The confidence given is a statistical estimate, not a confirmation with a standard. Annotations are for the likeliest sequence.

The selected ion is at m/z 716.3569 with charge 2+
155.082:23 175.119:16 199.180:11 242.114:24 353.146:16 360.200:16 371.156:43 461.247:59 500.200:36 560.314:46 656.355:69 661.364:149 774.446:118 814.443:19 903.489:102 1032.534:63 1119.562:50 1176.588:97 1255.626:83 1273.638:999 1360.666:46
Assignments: y1 +R 175.12, y3 +NA 360.20, y4 +T 461.25, y5 +V 560.31, y6 +T 661.36, y7 +L 774.45, y8 +E 903.49, y9 +E 1032.53, y10 +S 1119.56, y11 +G 1176.59, y12 +P 1273.64, y13 +S 1360.67, y12-H2O 1255.63, int PG 155.08, int SPG 242.11, int PGSE 371.16, int PGSEE 500.20
Match: ASPGSEELTVTNAR [0.99]
Mods: none; Chemical formula: C58H98N18O24; Monoisotopic mass: 1430.7001 Da; Intensity explained: 94%; Stretches of unproven order: N12-A13

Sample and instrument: Sample: Mus musculus. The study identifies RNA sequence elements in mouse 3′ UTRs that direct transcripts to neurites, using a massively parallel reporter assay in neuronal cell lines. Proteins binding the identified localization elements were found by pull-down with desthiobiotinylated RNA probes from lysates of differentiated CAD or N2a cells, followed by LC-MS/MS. Conditions of this sample: material: RNA pull-down eluate from differentiated neuronal cell lysate; extract: desthiobiotinylated RNA affinity purification. Enzymatic digestion was performed using trypsin. Instrument for these spectra: Q Exactive HF. Fragment m/z values are singly charged equivalents where a charge could be assigned, and as recorded otherwise.